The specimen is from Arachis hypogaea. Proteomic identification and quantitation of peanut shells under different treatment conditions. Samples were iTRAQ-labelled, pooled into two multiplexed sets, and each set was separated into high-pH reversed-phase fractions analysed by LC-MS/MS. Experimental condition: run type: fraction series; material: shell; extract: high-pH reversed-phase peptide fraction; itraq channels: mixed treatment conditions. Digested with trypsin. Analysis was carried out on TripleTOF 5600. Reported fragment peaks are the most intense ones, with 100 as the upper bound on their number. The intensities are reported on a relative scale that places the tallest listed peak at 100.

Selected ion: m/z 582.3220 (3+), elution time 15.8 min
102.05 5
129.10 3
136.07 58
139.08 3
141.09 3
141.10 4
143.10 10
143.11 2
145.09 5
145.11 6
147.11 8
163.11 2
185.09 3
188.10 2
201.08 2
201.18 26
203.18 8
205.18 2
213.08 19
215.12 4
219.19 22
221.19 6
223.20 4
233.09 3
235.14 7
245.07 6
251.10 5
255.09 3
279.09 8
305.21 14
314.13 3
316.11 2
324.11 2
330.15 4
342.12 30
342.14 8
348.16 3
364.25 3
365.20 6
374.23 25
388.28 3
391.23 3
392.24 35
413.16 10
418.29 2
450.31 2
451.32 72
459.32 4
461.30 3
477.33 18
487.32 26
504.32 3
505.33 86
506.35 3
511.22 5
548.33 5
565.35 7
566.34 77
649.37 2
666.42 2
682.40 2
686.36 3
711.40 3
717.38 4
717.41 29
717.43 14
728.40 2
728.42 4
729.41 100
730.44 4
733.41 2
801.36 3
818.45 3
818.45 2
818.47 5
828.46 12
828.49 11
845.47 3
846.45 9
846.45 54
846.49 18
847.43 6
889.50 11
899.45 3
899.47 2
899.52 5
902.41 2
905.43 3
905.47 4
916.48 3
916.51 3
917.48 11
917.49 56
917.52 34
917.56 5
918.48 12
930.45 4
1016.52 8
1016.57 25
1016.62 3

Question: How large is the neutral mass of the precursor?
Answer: The neutral mass is 1743.944 Da, from (m/z − 1.00728) × 3.

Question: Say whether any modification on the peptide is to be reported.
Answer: Yes. Present: an iTRAQ 8-plex tag on the N-terminus and an iTRAQ 8-plex tag on K10.

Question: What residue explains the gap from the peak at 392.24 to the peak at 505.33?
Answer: Here the gap is 113.09, a match for leucine or isoleucine (L/I) with its residue mass of 113.08.

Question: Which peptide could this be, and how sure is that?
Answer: [iTRAQ8plex]-SLPDEAVYDK[iTRAQ8plex] (prob. 99%)

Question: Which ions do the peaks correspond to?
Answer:
- int(DEA), 316.11
- a1, 364.25
- y3++, 365.20
- b1, 392.24
- int(PDEA), 413.16
- y1, 451.32
- a2, 477.33
- b2-H2O, 487.32
- b2, 505.33
- y2-H2O, 548.33
- y2, 566.34
- y3-H2O, 711.40
- b4, 717.41
- y3, 729.41
- a5, 818.45
- y4, 828.46
- b5, 846.45
- b6-H2O, 899.47
- y5, 899.52
- b6, 917.49
- b7, 1016.57

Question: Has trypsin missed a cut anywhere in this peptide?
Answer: No site was missed.

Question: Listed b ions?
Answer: b1, b2, b4, b5, b6 and b7.

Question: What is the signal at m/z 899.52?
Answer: Identity of m/z 899.52: y5 - the last 5 residues (AVYDK), charge 1+.

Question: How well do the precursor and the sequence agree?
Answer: The calculated m/z is 582.3241, so the error is -3.6 ppm.